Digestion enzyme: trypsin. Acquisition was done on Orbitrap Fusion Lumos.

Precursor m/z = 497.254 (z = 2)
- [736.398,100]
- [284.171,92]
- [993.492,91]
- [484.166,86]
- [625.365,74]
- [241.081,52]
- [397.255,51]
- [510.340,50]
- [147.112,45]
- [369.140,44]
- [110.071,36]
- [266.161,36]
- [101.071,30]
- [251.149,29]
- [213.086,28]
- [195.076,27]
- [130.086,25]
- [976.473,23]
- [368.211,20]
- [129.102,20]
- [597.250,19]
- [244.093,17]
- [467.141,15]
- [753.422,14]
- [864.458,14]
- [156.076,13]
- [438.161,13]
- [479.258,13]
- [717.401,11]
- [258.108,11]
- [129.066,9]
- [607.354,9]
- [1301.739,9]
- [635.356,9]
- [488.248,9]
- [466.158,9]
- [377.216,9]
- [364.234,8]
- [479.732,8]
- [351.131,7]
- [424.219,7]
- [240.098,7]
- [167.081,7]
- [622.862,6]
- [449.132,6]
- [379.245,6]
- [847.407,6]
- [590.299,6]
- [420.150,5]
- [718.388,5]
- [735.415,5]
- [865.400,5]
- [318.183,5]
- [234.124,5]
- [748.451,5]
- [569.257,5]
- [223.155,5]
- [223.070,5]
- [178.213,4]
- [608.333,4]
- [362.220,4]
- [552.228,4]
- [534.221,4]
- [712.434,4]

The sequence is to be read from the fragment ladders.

The 2+ precursor at m/z 497.254 corresponds to a neutral mass of 992.493 Da.

y ions read from the C-terminal end; the starting point is water plus a proton (19.018):
y1 147.112: +128.094 = K
y2 284.171: +137.059 = H
y3 397.255: +113.084 = L/I
y4 510.340: +113.085 = L/I
y5 625.365: +115.025 = D
y6 753.422: +128.057 = Q
From the last y ion to the whole peptide (MH+): 240.08 = an unassigned stretch

From the N-terminus, the b series, with one proton (1.007) as its origin:
b 241.081: +240.074 = an unassigned stretch
b 369.140: +128.059 = Q
b 484.166: +115.026 = D
b 597.250: +113.084 = L/I
From the final b ion to the full peptide (MH+, water subtracted): 378.24 = an unassigned stretch

Reading, N- to C-terminus: [240.074]QDLLHK (unresolved stretches are given as masses). L = Leu or Ile.

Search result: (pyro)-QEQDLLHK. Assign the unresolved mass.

Gap 240.074 -> (pyro)-QE (240.075)
Total: 992.493 Da calculated, 992.493 Da from the precursor.

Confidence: high
Identified fragments:
- immonium Q, 101.071
- immonium H, 110.071
- y1-18, 129.102
- y1-17, 130.086
- y1, 147.112
- a2, 213.086
- b2-18, 223.070
- int(LH-28), 223.155
- int(EQ-18), 240.098
- b2, 241.081
- int(QD), 244.093
- int(LH), 251.149
- int(EQ), 258.108
- y2-18, 266.161
- y2, 284.171
- b3-18, 351.131
- int(LLH), 364.234
- y6-18^2, 368.211
- b3, 369.140
- y6^2, 377.216
- y3-18, 379.245
- y3, 397.255
- b4-18, 466.158
- b4-17, 467.141
- int(DLLH), 479.258
- b4, 484.166
- parent-18^2, 488.248
- y4, 510.340
- a5, 569.257
- b5, 597.250
- y5-18, 607.354
- y5-17, 608.333
- y5, 625.365
- y6-18, 735.415
- y6-17, 736.398
- y6, 753.422
- y7-18, 864.458
- parent, 993.492